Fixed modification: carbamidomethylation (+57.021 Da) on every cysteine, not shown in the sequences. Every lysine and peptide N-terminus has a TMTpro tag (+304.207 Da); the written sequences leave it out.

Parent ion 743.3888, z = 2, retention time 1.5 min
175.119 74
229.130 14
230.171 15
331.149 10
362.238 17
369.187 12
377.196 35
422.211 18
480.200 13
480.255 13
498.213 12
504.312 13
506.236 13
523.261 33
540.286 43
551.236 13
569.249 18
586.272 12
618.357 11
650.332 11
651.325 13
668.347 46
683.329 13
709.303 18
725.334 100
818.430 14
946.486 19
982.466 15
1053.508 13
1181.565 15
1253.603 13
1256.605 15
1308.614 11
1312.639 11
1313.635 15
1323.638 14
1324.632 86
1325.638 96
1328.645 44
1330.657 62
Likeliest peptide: GAAGGAEQPGPGGR [99%]
Modified residues: only the fixed ones | Monoisotopic mass: 1484.7656 Da | Intensity explained: 31% | Bond coverage: 7 of 13 | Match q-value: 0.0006 | Source protein: Ethanolamine-phosphate cytidylyltransferase (PCYT2, Q99447) | Measured neutral mass: 1484.763 Da
Ions assigned: 175.119 [y1]; 540.286 [y6]; 668.347 [y7]; 982.466 [y11]; 1053.508 [y12]; 362.238 [b1]; 504.312 [b3]; 618.357 [b5]; 818.430 [b7]; 946.486 [b8]; 369.187 [y4-NH3]; 523.261 [y6-NH3]; 651.325 [y7-NH3]

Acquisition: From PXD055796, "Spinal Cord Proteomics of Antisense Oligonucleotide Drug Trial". organism=Homo sapiens. The sample: run type: fraction series; material: spinal cord tissue; extract: high-pH reversed-phase peptide fraction; fraction: 43. The sample was digested using trypsin. Note that the data were acquired on Orbitrap Astral with HCD fragmentation.